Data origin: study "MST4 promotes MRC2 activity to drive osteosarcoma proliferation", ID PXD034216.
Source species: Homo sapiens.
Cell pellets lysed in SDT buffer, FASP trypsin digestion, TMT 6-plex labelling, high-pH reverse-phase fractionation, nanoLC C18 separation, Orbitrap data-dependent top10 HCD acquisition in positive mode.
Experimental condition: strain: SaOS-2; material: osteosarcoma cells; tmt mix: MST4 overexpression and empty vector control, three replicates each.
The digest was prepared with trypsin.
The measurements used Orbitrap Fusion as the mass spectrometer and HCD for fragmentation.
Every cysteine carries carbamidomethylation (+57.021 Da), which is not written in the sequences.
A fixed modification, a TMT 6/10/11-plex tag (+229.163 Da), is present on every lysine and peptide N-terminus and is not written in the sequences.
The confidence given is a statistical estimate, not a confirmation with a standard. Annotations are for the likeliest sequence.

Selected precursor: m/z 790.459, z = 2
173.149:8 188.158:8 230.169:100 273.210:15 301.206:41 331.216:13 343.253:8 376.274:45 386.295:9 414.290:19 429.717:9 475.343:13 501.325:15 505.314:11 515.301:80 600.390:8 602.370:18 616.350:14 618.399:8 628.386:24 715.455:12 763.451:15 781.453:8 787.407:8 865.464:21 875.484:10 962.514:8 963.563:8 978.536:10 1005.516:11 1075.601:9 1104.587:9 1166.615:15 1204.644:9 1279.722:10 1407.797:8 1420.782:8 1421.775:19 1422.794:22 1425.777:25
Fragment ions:
376.274 y1
505.314 y2
618.399 y3
865.464 y5
978.536 y6
1166.615 y8
1279.722 y9
301.206 b1
414.290 b2
501.325 b3
602.370 b4
715.455 b5
875.484 b6
962.514 b7
1075.601 b8
1204.644 b9
600.390 y3-H2O
273.210 a1
386.295 a2
781.453 parent-H2O^2
230.169 whole tag
Best hit: AISTICSLEK - 99%
Formula: C63[13C]8H124N14[15N]2O21S | Theoretical neutral mass: 1578.9057 Da | Explained intensity: 56% | Bond coverage: 9 of 9 | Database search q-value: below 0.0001 | Species: Homo sapiens | Observed mass: 1578.903 Da | Order not shown by the fragments: none